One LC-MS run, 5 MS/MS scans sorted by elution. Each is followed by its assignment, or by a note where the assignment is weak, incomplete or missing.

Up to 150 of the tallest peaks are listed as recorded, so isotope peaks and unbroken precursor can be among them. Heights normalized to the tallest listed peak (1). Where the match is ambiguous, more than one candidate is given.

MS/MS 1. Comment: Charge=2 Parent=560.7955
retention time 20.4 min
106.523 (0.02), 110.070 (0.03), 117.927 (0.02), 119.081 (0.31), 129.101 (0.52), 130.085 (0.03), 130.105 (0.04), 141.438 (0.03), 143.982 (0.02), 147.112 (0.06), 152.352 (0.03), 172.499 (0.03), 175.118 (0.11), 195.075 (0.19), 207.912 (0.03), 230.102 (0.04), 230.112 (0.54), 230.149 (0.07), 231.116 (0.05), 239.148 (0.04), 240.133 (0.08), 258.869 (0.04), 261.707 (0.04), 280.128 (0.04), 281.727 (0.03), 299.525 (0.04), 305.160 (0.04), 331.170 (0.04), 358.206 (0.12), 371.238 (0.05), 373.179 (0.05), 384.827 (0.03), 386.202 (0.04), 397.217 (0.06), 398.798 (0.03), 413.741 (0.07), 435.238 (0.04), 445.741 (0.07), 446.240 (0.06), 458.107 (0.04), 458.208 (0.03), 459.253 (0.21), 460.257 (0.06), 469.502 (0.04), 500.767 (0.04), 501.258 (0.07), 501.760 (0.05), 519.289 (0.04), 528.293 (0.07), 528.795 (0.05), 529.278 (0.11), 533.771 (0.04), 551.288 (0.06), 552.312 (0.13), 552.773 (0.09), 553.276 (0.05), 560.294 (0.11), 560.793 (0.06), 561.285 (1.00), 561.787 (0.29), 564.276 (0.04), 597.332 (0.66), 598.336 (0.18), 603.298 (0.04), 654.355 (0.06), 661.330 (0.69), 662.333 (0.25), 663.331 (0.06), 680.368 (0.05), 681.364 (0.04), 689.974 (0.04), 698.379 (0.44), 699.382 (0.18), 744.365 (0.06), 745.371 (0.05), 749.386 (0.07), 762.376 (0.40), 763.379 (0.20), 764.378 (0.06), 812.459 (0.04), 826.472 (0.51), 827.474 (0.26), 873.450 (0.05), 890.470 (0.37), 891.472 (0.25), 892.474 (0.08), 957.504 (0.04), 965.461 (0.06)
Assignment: TQKTPELM(ox)R via the M+1 peak
Posterior probability: 0.99
From protein: Leucine dehydrogenase (Fjoh_2201, A5FHT8) | Position in protein: 128-136
Fragment assignments: 175.118 = y1, 230.112 = b2, 231.116 = b2 iso1, 331.170 = y5^2, 358.206 = b3, 371.238 = y3-CH4SO, 373.179 = y6-NH3^2, 413.741 = y7-CH4SO^2, 435.238 = y3, 445.741 = y7^2, 446.240 = y7^2 iso1, 459.253 = b4, 460.257 = b4 iso1, 500.767 = y8-H2O^2, 501.258 = y8-NH3^2, 501.760 = y8-NH3^2 iso1, 528.293 = prec-CH4SO^2, 528.795 = prec-CH4SO^2 iso1, 551.288 = prec-H2O^2, 560.294 = prec^2, 560.793 = prec^2 iso1, 564.276 = y4, 597.332 = y5-CH4SO, 598.336 = y5-CH4SO iso1, 661.330 = y5, 662.333 = y5 iso1, 663.331 = y5 iso2, 698.379 = y6-CH4SO, 699.382 = y6-CH4SO iso1, 744.365 = y6-H2O, 745.371 = y6-H2O iso1, 762.376 = y6, 763.379 = y6 iso1, 764.378 = y6 iso2, 826.472 = y7-CH4SO, 827.474 = y7-CH4SO iso1, 873.450 = y7-NH3, 890.470 = y7, 891.472 = y7 iso1, 892.474 = y7 iso2

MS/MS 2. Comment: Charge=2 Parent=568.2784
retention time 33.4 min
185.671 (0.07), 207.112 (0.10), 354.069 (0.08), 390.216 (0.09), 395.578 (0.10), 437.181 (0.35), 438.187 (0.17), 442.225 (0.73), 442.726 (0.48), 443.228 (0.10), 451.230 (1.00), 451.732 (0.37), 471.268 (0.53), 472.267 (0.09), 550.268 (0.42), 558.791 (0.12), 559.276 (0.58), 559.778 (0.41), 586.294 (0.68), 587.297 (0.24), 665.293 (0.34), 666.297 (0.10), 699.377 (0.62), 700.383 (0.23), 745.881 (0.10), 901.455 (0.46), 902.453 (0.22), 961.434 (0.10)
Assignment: AYW(ox)LDPAQR
Posterior probability: 0.90
Mass error: -3.1 ppm | From protein: GldJ (gldJ, A5FJM9) | Position in protein: 520-528
Fragment assignments: 207.112 = a2, 437.181 = b3, 438.187 = b3 iso1, 442.225 = y7-H2O^2, 442.726 = y7-H2O^2 iso1, 443.228 = y7-H2O^2 iso2, 451.230 = y7^2, 451.732 = y7^2 iso1, 471.268 = y4, 472.267 = y4 iso1, 550.268 = b4, 559.276 = prec-H2O^2, 559.778 = prec-H2O^2 iso1, 586.294 = y5, 587.297 = y5 iso1, 665.293 = b5, 666.297 = b5 iso1, 699.377 = y6, 700.383 = y6 iso1, 901.455 = y7, 902.453 = y7 iso1, 961.434 = b8

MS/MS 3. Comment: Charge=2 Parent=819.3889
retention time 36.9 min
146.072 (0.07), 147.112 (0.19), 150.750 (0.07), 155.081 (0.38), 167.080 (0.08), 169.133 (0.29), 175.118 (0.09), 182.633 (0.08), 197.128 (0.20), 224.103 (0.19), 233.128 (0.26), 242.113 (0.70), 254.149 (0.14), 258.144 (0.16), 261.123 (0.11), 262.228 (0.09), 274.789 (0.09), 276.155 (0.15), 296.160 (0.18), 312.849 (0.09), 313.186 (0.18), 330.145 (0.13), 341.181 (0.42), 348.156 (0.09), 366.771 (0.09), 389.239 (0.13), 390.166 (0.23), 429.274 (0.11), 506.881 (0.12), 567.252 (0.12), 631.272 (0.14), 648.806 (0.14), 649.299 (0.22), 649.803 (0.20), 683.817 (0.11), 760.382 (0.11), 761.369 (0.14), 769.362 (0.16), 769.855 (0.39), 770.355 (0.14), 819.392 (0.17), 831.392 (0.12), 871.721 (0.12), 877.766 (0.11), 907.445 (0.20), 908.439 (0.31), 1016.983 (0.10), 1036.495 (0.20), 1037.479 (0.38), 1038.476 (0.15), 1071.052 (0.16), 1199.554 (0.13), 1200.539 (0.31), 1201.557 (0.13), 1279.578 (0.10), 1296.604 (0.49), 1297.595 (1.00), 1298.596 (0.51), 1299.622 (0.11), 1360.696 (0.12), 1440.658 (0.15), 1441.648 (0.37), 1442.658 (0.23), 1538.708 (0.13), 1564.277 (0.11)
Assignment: VPGSPYEFN(deam)QELEK
Posterior probability: 0.75
Other contenders: VPGSPYEFNQ(deam)ELEK, probability 0.20
The site of the modification is ambiguous.
From protein: succinate dehydrogenase (Fjoh_0676, A5FM52) | Position in protein: 571-584
Fragment assignments under the best match: 147.112 = y1, 155.081 = int(PG), 169.133 = a2, 197.128 = b2, 224.103 = int(PGS-H2O), 233.128 = int(PY-CO), 242.113 = int(PGS), 254.149 = b3, 258.144 = y2-H2O, 261.123 = int(PY), 276.155 = y2, 313.186 = a4, 330.145 = int(SPY-H2O), 341.181 = b4, 348.156 = int(SPY), 389.239 = y3, 390.166 = int(PYE), 631.272 = int(PGSPYE), 649.299 = y10^2, 649.803 = y10^2 iso1, 683.817 = y11-H2O^2, 761.369 = y6, 769.855 = y13^2, 770.355 = y13^2 iso1, 819.392 = prec^2, 908.439 = y7, 1037.479 = y8, 1038.476 = y8 iso1, 1200.539 = y9, 1279.578 = y10-H2O, 1297.595 = y10, 1298.596 = y10 iso1, 1441.648 = y12, 1442.658 = y12 iso1, 1538.708 = y13

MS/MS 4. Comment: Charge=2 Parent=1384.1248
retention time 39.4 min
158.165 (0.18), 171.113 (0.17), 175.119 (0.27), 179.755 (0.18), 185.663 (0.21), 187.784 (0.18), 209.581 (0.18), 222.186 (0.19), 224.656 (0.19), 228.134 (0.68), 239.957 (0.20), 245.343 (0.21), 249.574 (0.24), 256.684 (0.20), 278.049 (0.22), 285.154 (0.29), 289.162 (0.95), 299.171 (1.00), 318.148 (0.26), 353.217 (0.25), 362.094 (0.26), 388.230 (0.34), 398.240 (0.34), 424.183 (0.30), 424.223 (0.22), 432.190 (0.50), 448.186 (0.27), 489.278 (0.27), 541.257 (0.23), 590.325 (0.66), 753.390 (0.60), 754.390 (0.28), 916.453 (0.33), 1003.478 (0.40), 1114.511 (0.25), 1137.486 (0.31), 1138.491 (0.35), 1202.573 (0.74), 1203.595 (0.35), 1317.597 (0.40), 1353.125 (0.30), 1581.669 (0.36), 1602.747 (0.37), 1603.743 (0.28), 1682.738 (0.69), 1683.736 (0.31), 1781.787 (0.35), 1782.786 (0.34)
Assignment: INAVM(ox)PDGTAVTTM(diox)DAQSYYTTVGGR
Posterior probability: 0.80
Other contenders: INAVMP(ox)DGTAVTTM(diox)DAQSYYTTVGGR, probability 0.05; something unlisted, probability 0.15
The site of the modification is ambiguous.
From protein: SusC-like TonB-dependent receptor (Fjoh_4559, A5FB67) | Position in protein: 897-922
Fragment assignments under the best match: 171.113 = int(AV), 175.119 = y1, 228.134 = b2, 285.154 = int(NAV), 289.162 = y3, 299.171 = b3, 318.148 = int(AVM(ox)), 388.230 = y4, 398.240 = b4, 432.190 = int(NAVM(ox)), 489.278 = y5, 541.257 = int(PDGTAV), 590.325 = y6, 753.390 = y7, 754.390 = y7 iso1, 916.453 = y8, 1003.478 = y9, 1114.511 = y10-NH3, 1202.573 = y11, 1317.597 = y12, 1581.669 = y14, 1682.738 = y15, 1683.736 = y15 iso1, 1781.787 = y16, 1782.786 = y16 iso1

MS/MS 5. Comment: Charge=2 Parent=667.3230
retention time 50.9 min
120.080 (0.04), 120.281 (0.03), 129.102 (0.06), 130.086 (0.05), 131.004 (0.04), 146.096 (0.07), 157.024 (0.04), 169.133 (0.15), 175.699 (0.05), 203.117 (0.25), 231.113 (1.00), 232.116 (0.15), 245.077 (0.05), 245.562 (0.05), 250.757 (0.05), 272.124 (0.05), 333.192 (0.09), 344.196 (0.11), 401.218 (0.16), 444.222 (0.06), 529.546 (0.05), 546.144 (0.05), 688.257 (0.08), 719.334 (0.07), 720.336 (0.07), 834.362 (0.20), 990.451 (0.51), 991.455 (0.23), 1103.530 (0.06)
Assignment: (+26)-FGIGVDEEQWK
Posterior probability: 0.90
Mass error: -2.7 ppm | From protein: Hypothetical lipoprotein (Fjoh_5006, A5F9W8) | Position in protein: 121-131
Fragment assignments: 120.080 = immonium F, 129.102 = y1-H2O, 130.086 = y1-NH3, 146.096 = a1, 203.117 = a2, 231.113 = b2, 232.116 = b2 iso1, 245.077 = int(DE), 272.124 = int(GVD), 333.192 = y2, 344.196 = b3, 401.218 = b4, 444.222 = y3-NH3, 719.334 = y5, 834.362 = y6, 990.451 = y8, 991.455 = y8 iso1, 1103.530 = y9

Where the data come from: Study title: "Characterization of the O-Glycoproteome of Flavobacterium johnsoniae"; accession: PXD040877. The analysed material came from Flavobacterium johnsoniae UW101. Sample details: strain: UW101; extract: SDS-PAGE gel bands, trypsin digest. Proteins were proteolysed with trypsin. Acquired on Orbitrap Fusion Lumos.